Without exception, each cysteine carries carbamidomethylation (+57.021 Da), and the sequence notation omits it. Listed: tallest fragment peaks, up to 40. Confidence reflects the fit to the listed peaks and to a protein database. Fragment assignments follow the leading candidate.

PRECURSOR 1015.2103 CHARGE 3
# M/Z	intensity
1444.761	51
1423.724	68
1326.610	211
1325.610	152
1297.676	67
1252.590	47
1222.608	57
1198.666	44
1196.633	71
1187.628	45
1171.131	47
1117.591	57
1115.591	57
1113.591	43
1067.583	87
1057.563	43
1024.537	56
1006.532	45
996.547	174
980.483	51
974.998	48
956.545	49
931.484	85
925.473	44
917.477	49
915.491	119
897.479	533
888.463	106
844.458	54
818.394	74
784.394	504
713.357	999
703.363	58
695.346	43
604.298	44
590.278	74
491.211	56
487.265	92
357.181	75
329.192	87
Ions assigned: y7 = 713.36; y9 = 897.48; y8 = 784.39; y10 = 996.55; b16-H2O(2+) = 915.49; y5 = 487.27; y3 = 329.19; y11 = 1067.58; b8 = 931.48; y7(2+) = 357.18; b5 = 590.28; b7 = 818.39; y12 = 1196.63; y13 = 1297.68; b6 = 703.36; internal-VEDF = 491.21; b18(2+) = 1024.54; y14 = 1444.76; b17-NH3(2+) = 980.48; y22(2+) = 1171.13; y19(2+) = 1006.53; y21(2+) = 1113.59; y7-H2O = 695.35
Top hit: VVEDFIDITTPLKQFTEAVLAPEGTPGR
Est. probability: 90%
Other candidates: nothing close
Modified residues: none
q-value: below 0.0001
Measured neutral mass: 3042.609 Da
Residues the ladder does not order: V1-F5, T10-Q14, P22-E23, G24-T25, P26-R28

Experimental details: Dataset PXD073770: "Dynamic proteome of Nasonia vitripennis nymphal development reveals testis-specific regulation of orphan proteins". Sample: Nasonia vitripennis. Digestion: trypsin. Instrument used: Q Exactive HF.